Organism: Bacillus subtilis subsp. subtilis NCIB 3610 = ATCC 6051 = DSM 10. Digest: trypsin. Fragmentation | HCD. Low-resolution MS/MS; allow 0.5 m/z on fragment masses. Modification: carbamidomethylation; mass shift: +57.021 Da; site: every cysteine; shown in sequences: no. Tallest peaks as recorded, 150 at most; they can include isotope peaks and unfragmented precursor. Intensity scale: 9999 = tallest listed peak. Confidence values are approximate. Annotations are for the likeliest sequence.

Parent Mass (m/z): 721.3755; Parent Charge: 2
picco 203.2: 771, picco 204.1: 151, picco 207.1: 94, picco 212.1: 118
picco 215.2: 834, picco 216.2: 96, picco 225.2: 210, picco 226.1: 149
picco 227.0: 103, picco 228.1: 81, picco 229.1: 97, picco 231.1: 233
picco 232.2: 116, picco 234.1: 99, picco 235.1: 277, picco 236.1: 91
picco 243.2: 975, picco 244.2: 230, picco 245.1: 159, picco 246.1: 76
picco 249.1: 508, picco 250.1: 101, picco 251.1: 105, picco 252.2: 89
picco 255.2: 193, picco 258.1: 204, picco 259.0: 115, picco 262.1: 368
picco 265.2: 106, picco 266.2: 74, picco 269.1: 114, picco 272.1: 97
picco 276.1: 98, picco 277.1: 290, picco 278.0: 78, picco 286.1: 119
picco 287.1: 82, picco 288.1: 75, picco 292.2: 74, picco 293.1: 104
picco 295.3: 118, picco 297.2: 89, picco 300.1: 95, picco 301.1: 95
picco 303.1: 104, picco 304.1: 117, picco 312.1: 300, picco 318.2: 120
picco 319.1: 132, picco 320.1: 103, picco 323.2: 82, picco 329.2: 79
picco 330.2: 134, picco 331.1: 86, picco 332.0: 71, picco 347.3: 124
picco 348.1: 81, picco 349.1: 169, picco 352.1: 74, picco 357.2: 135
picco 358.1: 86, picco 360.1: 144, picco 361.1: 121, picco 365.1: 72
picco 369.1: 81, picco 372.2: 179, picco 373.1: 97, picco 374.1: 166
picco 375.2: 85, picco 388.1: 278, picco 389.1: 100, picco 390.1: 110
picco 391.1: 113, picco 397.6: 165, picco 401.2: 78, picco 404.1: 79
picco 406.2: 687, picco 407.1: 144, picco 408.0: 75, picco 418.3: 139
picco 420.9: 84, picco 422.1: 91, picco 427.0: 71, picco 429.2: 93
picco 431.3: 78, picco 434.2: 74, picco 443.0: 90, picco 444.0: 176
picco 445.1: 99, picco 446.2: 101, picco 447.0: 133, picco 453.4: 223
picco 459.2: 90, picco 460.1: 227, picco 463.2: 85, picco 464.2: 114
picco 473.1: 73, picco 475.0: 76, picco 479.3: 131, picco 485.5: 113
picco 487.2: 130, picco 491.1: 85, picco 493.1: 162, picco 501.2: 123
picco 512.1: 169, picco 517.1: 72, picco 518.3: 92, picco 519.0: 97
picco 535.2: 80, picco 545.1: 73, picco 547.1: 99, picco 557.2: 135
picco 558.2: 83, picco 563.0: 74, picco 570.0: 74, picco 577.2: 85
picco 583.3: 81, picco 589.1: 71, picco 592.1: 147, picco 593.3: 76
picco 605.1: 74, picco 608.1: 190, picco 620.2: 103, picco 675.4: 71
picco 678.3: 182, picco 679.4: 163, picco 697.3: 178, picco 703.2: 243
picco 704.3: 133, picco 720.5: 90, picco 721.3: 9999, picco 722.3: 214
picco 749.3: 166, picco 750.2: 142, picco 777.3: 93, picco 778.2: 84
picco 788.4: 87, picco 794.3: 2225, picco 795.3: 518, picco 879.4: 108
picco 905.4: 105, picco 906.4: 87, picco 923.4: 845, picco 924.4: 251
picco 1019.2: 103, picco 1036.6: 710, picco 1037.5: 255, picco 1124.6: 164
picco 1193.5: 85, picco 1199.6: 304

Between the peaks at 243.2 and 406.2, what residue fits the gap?
Difference 163.0, in line with tyrosine (Y) (residue mass 163.1).

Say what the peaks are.
y(2) 312.1
y(5) 583.3
y(6) 697.3
y(7) 794.3
y(8) 923.4
y(9) 1036.6
y(10) 1199.6
b(2) 243.2
b(3) 406.2
y(7)-NH3 777.3
y(8)-H2O 905.4
y(8)-H2O 2+ 453.4
b(2)-H2O 225.2
b(3)-H2O 388.1
b(4)-H2O 501.2
a(2) 215.2
a(5) 620.2
b(3)-H2O iso1 389.1
b(3) iso1 407.1
y(7) iso1 795.3
y(8) iso1 924.4
y(9) iso1 1037.5

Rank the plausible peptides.
ELYIEPNASIHR
Match probability: 99%

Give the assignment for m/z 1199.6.
m/z 1199.6 is assigned as y(10), that is, the last 10 residues (YIEPNASIHR), charge 1+.

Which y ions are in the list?
y2, y5, y6, y7, y8, y9 and y10.

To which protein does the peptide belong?
Polyketide synthase PksN (pksN, O31782), residues 5051 to 5062.

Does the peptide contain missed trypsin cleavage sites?
Missed cleavages: none.